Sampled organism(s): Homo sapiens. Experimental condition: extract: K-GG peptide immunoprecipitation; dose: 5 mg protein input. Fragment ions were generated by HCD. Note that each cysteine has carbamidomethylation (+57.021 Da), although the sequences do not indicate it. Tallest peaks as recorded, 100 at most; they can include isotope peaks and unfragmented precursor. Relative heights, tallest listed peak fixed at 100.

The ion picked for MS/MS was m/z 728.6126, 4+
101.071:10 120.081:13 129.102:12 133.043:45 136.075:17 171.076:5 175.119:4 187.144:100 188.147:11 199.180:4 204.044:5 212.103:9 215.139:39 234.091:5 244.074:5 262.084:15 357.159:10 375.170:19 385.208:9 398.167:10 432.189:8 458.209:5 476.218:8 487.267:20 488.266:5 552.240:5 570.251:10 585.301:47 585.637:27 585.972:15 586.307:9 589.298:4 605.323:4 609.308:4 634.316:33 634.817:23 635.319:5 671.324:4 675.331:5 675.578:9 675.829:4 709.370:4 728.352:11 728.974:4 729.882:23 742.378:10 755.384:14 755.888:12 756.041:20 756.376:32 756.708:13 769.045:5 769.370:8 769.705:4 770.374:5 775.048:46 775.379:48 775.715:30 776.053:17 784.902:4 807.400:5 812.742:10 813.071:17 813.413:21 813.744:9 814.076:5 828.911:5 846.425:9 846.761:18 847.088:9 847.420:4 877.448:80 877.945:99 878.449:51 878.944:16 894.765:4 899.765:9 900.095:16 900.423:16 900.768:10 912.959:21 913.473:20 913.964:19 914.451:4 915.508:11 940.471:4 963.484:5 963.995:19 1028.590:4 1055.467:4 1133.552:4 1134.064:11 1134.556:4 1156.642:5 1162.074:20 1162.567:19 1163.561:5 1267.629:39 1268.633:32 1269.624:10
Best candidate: TLCTLGPNETAPFKPEGELHELSTR(+0.98)L - favoured, 75%; else TLCTLGPN(+0.98)ETAPFKPEGELHELSTRL - outside chance, 15%
From protein: Neurobeachin-like protein 2 (NBEAL2, Q6ZNJ1)
Position in protein: 820-845
Organism: Homo sapiens
Neutral mass: 2910.421 Da
Ion assignments, assuming the first: 120.08 Imm-F; 133.04 Imm-C(cam); 187.14 a2; 188.15 a2 isotope; 212.10 int. PN; 215.14 b2; 244.07 int. CT-H2O; 262.08 int. CT; 357.16 b3-H2O; 375.17 b3; 432.19 int. CTLG; 458.21 b4-H2O; 476.22 b4; 585.30 y15 3+; 585.64 y15 3+ isotope; 585.97 y15 3+ 2nd isotope; 586.31 y15 3+ 3rd isotope; 589.30 b5; 634.32 y11-NH3 2+; 634.82 y11-NH3 2+ isotope; 635.32 y11-NH3 2+ 2nd isotope; 755.38 y13 2+; 755.89 y13 2+ isotope; 756.04 y20 3+; 756.38 y20 3+ isotope; 756.71 y20 3+ 2nd isotope; 775.05 y21 3+; 775.38 y21 3+ isotope; 775.72 y21 3+ 2nd isotope; 776.05 y21 3+ 3rd isotope; 812.74 y22 3+; 813.07 y22 3+ isotope; 828.91 y14 2+; 846.43 y23 3+; 846.76 y23 3+ isotope; 847.09 y23 3+ 2nd isotope; 847.42 y23 3+ 3rd isotope; 877.45 y15 2+; 877.95 y15 2+ isotope; 878.45 y15 2+ 2nd isotope; 878.94 y15 2+ 3rd isotope; 899.77 y24 3+; 900.10 y24 3+ isotope; 900.42 y24 3+ 2nd isotope; 912.96 y16 2+; 963.48 y17 2+; 1133.55 y20 2+; 1162.07 y21 2+; 1162.57 y21 2+ isotope; 1267.63 y11-NH3; 1268.63 y11-NH3 isotope